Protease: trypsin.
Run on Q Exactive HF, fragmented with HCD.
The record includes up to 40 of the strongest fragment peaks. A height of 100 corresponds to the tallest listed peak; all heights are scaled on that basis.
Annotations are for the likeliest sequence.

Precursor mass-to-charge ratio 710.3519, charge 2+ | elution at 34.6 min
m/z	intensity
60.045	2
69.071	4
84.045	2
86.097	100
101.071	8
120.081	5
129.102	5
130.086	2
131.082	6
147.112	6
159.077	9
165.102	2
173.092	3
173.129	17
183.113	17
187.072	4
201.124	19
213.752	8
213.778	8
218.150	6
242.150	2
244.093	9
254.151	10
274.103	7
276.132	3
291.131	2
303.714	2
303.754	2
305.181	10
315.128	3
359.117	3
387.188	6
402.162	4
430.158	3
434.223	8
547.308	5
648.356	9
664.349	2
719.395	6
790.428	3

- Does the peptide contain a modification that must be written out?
  Negative.

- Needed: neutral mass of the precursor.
  The expression (m/z − 1.00728) × 2 evaluates to 1418.689 Da.

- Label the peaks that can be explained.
  immonium S (60.045) | immonium E-H2O (84.045) | immonium L/I (86.097) | immonium Q (101.071) | y1-H2O+ (129.102) | y1-NH3+ (130.086) | int(SA-CO) (131.082) | y1+ (147.112) | int(SA) (159.077) | int(AT) (173.092) | a2+ (173.129) | b2-H2O+ (183.113) | int(AD) (187.072) | b2+ (201.124) | y2+ (218.150) | int(DQ) (244.093) | b3-H2O+ (254.151) | int(SAD) (274.103) | y3+ (305.181) | int(ADQ) (315.128) | int(DQD) (359.117) | b4+ (387.188) | int(SADQ) (402.162) | int(ADQD) (430.158) | y4+ (434.223) | y5+ (547.308) | y6+ (648.356) | y7+ (719.395) | y8+ (790.428)

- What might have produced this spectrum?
    ISADQDAATLESAK [99%]

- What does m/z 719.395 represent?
  Ion: y7+. m/z: 719.395. Corresponds to the last 7 residues (ATLESAK), charge 1+.

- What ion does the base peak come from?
  m/z 86.097 = immonium L/I; the immonium ion of leucine or isoleucine.